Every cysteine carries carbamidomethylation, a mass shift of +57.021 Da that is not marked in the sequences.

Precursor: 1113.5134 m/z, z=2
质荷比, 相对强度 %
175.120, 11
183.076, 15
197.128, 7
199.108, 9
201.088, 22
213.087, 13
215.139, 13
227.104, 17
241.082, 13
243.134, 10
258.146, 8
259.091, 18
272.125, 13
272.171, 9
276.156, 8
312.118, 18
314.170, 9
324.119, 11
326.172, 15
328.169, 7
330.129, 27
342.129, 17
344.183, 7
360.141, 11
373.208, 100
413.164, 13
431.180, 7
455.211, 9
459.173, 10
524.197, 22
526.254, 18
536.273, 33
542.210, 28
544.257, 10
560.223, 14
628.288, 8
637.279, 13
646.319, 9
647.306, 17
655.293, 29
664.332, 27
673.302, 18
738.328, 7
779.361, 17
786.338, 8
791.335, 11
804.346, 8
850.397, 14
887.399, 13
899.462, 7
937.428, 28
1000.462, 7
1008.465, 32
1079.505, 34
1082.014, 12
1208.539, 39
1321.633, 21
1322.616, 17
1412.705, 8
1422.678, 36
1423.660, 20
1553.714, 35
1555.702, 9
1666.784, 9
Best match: EAEETLMTLEAASADQYPEK
Confidence in the match: 99%
Next best: none close
PTMs: none; Precursor error: +3.5 ppm; Backbone bonds with an ion: 17 of 19; Precursor neutral mass: 2225.012 Da
Labelled peaks:
373.21 y3
1208.54 y11
1422.68 y13
1553.71 y14
1079.51 y10
536.27 y4
1008.47 y9
655.29 b6-H2O
542.21 b5-H2O
937.43 y8
330.13 b3
664.33 y5
201.09 b2
1321.63 y12
259.09 EE internal
673.30 b6
312.12 b3-H2O
779.36 y6
227.10 PE internal
342.13 EET-H2O internal
647.31 y5-NH3
183.08 b2-H2O
326.17 ETL-H2O internal
850.40 y7
560.22 b5
241.08 EE-H2O internal
272.13 EAA internal
215.14 TL internal
360.14 EET internal
459.17 b4
243.13 LE internal
314.17 LEA internal
199.11 PE-CO internal
646.32 y5-H2O
258.15 y2-H2O
804.35 b7
276.16 y2
786.34 b7-H2O
431.18 a4
1000.46 b9-H2O
344.18 ETL internal
197.13 TL-H2O internal

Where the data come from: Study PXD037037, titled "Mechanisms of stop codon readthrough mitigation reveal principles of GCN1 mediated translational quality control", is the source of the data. The study covers Caenorhabditis elegans and Homo sapiens. Proteolysis was carried out with trypsin. Peptides were fragmented with HCD and the spectra were recorded on Q Exactive HF.